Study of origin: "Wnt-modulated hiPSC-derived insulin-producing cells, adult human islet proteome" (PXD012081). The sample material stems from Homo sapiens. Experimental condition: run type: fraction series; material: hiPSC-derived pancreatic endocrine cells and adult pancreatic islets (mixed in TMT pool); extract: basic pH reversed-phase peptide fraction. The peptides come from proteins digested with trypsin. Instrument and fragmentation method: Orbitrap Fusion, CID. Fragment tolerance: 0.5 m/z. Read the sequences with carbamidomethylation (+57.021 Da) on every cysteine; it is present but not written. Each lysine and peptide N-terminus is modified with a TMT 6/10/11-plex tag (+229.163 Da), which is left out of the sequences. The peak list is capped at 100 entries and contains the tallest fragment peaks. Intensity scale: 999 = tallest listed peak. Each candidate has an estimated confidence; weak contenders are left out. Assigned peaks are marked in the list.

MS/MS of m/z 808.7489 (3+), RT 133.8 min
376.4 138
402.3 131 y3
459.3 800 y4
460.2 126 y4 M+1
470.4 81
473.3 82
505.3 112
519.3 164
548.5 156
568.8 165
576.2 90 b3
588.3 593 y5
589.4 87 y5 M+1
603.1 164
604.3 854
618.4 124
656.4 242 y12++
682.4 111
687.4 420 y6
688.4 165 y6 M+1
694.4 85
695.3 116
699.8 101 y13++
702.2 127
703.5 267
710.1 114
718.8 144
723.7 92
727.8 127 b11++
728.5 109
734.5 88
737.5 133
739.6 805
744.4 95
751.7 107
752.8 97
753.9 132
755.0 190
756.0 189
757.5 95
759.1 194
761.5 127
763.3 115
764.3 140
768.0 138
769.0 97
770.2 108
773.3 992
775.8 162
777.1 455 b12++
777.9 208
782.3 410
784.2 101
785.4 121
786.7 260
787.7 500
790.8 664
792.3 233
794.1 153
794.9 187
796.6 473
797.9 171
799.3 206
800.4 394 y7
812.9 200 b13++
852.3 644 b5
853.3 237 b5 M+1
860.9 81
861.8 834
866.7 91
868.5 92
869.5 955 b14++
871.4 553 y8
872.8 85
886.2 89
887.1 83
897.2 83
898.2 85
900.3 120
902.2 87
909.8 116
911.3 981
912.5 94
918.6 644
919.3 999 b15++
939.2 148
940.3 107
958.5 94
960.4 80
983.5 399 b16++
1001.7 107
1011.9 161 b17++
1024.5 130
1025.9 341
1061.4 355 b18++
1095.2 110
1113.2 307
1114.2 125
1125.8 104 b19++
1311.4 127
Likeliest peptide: SCVYISSSPDEVALVEGVQR, 99%
Modifications: only the fixed ones
Molecular formula: C101[13C]4H171N26[15N]O36S
Calculated monoisotopic mass: 2423.2205 Da
Mass error: +1.8 ppm
Source protein: Phospholipid-transporting ATPase IH (ATP11A, P98196)
Taxon: Homo sapiens